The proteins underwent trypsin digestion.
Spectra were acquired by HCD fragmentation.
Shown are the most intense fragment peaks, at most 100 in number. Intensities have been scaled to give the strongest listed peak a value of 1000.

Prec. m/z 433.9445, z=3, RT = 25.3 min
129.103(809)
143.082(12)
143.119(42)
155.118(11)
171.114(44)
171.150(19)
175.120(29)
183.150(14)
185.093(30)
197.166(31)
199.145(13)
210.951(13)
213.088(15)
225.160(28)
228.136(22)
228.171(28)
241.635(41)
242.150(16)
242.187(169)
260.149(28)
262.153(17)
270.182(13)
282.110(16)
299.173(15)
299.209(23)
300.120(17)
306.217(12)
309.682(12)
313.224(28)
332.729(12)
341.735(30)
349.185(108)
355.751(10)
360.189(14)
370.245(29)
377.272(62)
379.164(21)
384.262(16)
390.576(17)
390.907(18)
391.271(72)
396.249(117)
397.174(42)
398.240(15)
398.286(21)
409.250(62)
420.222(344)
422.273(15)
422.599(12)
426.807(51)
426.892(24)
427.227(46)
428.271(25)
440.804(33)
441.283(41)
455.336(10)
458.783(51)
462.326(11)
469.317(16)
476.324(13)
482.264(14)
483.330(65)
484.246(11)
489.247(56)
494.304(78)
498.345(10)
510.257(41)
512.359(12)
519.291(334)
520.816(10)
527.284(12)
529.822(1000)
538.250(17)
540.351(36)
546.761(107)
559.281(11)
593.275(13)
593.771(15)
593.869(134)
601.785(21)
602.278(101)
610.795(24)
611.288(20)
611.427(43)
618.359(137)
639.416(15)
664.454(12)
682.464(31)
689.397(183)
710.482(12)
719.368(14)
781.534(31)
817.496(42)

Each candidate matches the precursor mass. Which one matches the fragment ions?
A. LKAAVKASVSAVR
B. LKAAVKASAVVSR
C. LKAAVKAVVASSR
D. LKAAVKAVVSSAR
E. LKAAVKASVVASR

Candidate C, LKAAVKAVVASSR.

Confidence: confident
Marked peaks:
y1	175.120
y2	262.153
y3	349.185
y4	420.222
y5	519.291
y5(2+)	260.149
y6	618.359
y6(2+)	309.682
y7	689.397
y8	817.496
y8(2+)	409.250
y9(2+)	458.783
y10(2+)	494.304
y11(2+)	529.822
y12(2+)	593.869
y12(3+)	396.249
b2	242.187
b3	313.224
b4	384.262
b5	483.330
b6	611.427
b6(2+)	306.217
b7	682.464
b7(2+)	341.735
b8	781.534
b8(2+)	391.271
b9(2+)	440.804
b10(2+)	476.324
y11-H2O(2+)	520.816
b2-NH3	225.160
b7-H2O	664.454
b7-H2O(2+)	332.729
a5	455.336
parent-NH3(3+)	428.271
AA internal	143.082
AV-CO internal	143.119
AV internal	171.114
VV-CO internal	171.150
VV internal	199.145
VK internal	228.171
AAV internal	242.150
AVV internal	270.182
AVK internal	299.209
KAAV internal	370.245